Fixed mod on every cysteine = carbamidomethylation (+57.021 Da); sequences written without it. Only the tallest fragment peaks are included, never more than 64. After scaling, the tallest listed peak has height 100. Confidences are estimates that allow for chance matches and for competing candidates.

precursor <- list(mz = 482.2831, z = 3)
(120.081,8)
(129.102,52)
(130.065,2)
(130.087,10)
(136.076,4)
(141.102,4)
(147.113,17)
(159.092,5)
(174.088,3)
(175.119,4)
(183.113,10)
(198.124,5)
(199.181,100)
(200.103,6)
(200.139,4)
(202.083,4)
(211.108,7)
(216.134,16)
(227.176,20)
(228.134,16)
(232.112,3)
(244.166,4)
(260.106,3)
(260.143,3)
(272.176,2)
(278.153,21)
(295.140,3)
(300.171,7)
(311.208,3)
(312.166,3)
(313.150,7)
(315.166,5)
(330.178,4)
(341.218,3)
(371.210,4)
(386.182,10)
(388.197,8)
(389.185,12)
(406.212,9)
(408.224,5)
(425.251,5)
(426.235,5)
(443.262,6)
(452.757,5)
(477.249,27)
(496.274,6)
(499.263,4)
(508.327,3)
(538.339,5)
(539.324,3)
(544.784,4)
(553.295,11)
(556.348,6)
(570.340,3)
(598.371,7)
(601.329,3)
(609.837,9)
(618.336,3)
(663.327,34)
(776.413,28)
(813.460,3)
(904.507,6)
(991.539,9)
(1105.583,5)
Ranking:
- LILNSKLWAQMK, probability 0.99
Mods: none; Molecular formula: C67H113N17O16S; Share of listed intensity explained: 82%; Cleavages seen: 10 of 11; Residues whose order the peaks leave open: none
Explained peaks: a2 = 199.181, y1-H2O = 129.102, y5 = 663.327, y6 = 776.413, y4 = 477.249, y2 = 278.153, b2 = 227.176, y1 = 147.113, SK internal = 216.134, LN internal = 228.134, y3-NH3 = 389.185, y9 2+ = 553.295, WAQ internal = 386.182, y1-NH3 = 130.087, y8 = 991.539, y3 = 406.212, y10 2+ = 609.837, LW internal = 300.171, y7 = 904.507, AQ internal = 200.103, LNSK internal = 443.262, y8 2+ = 496.274, SK-H2O internal = 198.124, Imm-W = 159.092, LNS internal = 315.166, y9 = 1105.583, y7 2+ = 452.757, LWA internal = 371.210, y9-NH3 2+ = 544.784, LWAQ internal = 499.263, LN-CO internal = 200.139, NS internal = 202.083, NSK internal = 330.178, QM-CO internal = 232.112, y2-H2O = 260.143, ILN internal = 341.218, NS-CO internal = 174.088, y10-NH3 2+ = 601.329, NSK-H2O internal = 312.166, QM internal = 260.106, LW-CO internal = 272.176

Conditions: Sample details: run type: standard. Fragmentation used: HCD. No biological sample was used; the peptides were synthesised.